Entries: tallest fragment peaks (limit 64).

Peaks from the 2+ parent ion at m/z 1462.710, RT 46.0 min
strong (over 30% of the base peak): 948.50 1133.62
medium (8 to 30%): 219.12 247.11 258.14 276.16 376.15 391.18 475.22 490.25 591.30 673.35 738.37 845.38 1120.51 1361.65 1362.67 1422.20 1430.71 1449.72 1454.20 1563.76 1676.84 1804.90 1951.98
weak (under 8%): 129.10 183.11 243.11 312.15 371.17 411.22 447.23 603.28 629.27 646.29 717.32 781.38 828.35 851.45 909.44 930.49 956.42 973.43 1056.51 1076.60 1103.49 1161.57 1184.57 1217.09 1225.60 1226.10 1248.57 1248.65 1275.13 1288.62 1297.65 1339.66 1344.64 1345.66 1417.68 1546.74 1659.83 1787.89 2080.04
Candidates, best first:
1. M[+15.9949]VEVQNQQFQINSNDGKPLFTVDEK, 0.99
Elemental formula: C126H198N34O44S
Theoretical neutral mass: 2923.4022 Da
Explained intensity: 94%
Bond coverage: 21 of 24
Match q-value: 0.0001
Taxon: Homo sapiens
Stretches of unproven order: M1-V2, S13-N14, E24-K25
Annotated peaks: {"y1-H2O": 129.10, "b2-CH4SO": 183.11, "a2": 219.12, "internal QN": 243.11, "b2": 247.11, "y2-H2O": 258.14, "y2": 276.16, "b3-CH4SO": 312.15, "internal QNQ": 371.17, "b3": 376.15, "y3": 391.18, "b4-CH4SO": 411.22, "a4": 447.23, "b4": 475.22, "y4": 490.25, "y5": 591.30, "b5": 603.28, "internal PLFTVD": 673.35, "b6": 717.32, "y6": 738.37, "b7-CH4SO": 781.38, "b7-NH3": 828.35, "b7": 845.38, "y7": 851.45, "b8-CH4SO": 909.44, "y8-H2O": 930.49, "y8": 948.50, "b8-NH3": 956.42, "b8": 973.43, "b9-CH4SO": 1056.51, "y9": 1076.60, "b9-NH3": 1103.49, "b9": 1120.51, "y10": 1133.62, "y20++": 1161.57, "b10-CH4SO": 1184.57, "y21-NH3++": 1217.09, "y21++": 1225.60, "y21++ M+1": 1226.10, "b10": 1248.57, "y11": 1248.65, "y22++": 1275.13, "b11-CH4SO": 1297.65, "y23++": 1339.66, "y12-NH3": 1345.66, "b11": 1361.65, "p-CH4SO++": 1430.71, "y13": 1449.72, "p-NH3++": 1454.20, "y14-NH3": 1546.74, "y14": 1563.76, "y15-NH3": 1659.83, "y15": 1676.84, "y16-NH3": 1787.89, "y16": 1804.90, "y17": 1951.98, "y18": 2080.04}

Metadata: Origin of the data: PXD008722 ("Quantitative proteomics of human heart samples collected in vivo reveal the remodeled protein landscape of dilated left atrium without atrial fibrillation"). Taxonomy: Homo sapiens. Recorded for this sample: material: right atrium biopsy; clinical group: mitral valve regurgitation; fraction: 8. The protease used was trypsin. Mass spectrometer Q Exactive, fragmentation HCD.